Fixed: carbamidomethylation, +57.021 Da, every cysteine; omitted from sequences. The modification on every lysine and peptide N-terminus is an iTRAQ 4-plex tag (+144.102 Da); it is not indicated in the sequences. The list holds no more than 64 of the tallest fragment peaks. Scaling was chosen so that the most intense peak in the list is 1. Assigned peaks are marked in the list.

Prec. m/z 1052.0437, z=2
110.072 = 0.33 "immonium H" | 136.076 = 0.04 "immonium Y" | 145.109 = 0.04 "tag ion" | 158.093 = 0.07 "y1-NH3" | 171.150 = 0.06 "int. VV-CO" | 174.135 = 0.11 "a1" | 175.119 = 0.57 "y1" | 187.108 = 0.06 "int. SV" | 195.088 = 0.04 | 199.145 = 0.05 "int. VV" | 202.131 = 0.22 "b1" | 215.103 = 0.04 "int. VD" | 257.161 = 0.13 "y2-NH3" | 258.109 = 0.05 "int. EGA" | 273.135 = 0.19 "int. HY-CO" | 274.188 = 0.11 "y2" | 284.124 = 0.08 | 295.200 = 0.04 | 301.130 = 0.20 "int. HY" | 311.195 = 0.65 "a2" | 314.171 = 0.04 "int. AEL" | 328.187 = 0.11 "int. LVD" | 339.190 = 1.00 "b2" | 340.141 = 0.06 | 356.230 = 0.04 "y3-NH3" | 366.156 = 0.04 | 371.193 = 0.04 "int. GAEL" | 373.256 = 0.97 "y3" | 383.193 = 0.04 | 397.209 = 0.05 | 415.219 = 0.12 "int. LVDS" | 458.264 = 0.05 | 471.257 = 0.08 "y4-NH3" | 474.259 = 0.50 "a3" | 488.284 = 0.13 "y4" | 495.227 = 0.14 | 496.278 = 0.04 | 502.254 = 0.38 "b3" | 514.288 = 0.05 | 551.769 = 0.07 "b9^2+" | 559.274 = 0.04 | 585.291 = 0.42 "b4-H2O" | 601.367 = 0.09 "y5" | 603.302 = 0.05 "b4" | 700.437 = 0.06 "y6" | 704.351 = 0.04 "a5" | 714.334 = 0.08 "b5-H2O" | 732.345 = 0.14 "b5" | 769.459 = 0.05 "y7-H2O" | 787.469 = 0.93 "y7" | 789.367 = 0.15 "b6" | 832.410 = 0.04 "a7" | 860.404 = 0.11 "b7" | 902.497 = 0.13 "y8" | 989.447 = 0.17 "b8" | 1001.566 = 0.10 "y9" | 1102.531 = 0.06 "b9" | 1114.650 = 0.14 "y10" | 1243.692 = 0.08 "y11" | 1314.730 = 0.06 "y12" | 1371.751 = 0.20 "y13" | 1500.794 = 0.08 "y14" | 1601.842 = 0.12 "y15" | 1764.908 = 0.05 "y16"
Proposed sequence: GHYTEGAELVDSVLDVVR
Confidence: 0.99
Modified residues: only the fixed ones; Monoisotopic mass: 2102.0766 Da; Explained intensity: 94%; Observed mass: 2102.073 Da; Residues the ladder does not order: none

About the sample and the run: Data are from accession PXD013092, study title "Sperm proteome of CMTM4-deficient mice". Sample organism: Mus musculus. Experimental condition: material: sperm; itraq mix: Cmtm4 knockout and wild type. The proteins had been digested by trypsin. Recorded on Q Exactive.